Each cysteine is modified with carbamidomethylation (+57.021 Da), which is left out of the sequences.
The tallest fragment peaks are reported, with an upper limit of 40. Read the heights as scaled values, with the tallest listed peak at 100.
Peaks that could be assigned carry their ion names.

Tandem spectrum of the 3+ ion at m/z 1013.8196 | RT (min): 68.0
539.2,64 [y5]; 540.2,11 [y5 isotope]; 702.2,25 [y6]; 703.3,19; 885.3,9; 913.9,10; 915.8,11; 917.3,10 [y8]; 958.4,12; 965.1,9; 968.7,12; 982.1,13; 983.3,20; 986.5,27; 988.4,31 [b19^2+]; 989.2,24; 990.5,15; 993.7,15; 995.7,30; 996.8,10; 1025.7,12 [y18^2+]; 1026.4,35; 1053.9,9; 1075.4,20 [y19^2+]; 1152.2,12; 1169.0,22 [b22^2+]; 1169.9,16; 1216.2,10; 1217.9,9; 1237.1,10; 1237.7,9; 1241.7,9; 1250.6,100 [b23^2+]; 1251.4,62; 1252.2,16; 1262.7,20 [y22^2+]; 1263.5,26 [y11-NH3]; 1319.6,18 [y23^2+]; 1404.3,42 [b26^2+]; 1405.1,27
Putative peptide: SGDAAIVEM(ox)VPGKPMCVESFSQYPPLGR isolated at M+1 (more likely than not, 80%)

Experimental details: Protease used: trypsin. Fragmentation | CID. Low-resolution MS/MS; allow 0.5 m/z on fragment masses.